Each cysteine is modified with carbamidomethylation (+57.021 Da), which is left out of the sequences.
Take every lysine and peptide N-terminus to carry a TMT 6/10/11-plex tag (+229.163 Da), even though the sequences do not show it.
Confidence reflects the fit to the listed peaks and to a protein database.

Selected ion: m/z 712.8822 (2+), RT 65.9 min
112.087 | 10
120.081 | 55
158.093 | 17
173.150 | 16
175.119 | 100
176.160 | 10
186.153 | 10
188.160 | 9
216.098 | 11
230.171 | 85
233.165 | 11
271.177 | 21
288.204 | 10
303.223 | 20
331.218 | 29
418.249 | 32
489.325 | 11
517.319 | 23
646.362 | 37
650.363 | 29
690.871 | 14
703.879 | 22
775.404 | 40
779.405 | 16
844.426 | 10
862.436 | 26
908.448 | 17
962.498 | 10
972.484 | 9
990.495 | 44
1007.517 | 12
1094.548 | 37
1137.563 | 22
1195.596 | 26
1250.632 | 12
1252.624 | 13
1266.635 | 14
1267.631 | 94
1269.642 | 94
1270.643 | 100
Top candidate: TSVEESQFLR (99%)
Theoretical neutral mass: 1423.7510 Da
Error: -0.8 ppm
Bonds covered: 9 of 9
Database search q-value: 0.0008
Taxon: Synechococcus elongatus
Order not shown by the fragments: none
Fragment ions:
ion	m/z
immonium R-NH3	112.087
immonium F	120.081
y1-NH3	158.093
y1	175.119
internal SQ	216.098
tag ion	230.171
y2-NH3	271.177
y2	288.204
a1	303.223
b1	331.218
b2	418.249
a3	489.325
b3	517.319
b4	646.362
y5	650.363
prec-H2O 2+	703.879
b5	775.404
y6	779.405
b6-H2O	844.426
b6	862.436
y7	908.448
a7	962.498
b7-H2O	972.484
b7	990.495
y8	1007.517
y9	1094.548
b8	1137.563

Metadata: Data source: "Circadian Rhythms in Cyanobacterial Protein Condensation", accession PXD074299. The sample comes from Synechococcus elongatus PCC 7942 = FACHB-805. Pellet and supernatant proteins chloroform-methanol extracted, trypsin digested, TMT labelled and fractionated; nano C18 Reprosil column, 180 min ACN gradient, Orbitrap Fusion Lumos DDA top20 HCD. The sample: strain: PCC 7942; time: dawn; extract: soluble supernatant fraction. The proteins were cleaved with trypsin. Note that the data were acquired on Orbitrap Fusion Lumos with HCD fragmentation.